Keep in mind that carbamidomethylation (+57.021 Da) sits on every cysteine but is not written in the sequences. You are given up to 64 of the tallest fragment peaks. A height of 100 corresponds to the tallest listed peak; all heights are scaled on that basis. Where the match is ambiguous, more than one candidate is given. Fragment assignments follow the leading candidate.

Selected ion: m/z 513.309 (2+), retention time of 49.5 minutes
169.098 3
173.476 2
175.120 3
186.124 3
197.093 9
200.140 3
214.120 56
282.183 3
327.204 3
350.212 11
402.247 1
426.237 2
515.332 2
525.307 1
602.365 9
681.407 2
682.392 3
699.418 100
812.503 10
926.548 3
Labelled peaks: y1 175.120, a2 186.124, b2-NH3 197.093, b2 214.120, b3 327.204, y6++ 350.212, y3 402.247, internal PSLQ 426.237, y4 515.332, internal PSLQV 525.307, y5 602.365, y6-H2O 681.407, y6-NH3 682.392, y6 699.418, y7 812.503, y8 926.548
Best match: VNIPSLQVR - near certain, 99%
Modifications: none | Calculated monoisotopic mass: 1024.6029 Da | Backbone bonds with an ion: 7 of 8 | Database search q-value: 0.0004 | Source protein: Small ribosomal subunit protein uS4 (rpsD, Q72CF5) | Protein's organism: Nitratidesulfovibrio vulgaris | Precursor neutral mass: 1024.603 Da

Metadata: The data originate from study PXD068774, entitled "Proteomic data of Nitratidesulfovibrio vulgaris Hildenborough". The origin of the sample is Nitratidesulfovibrio vulgaris str. Hildenborough. Cleavage enzyme: trypsin. Acquired on Orbitrap Fusion with HCD.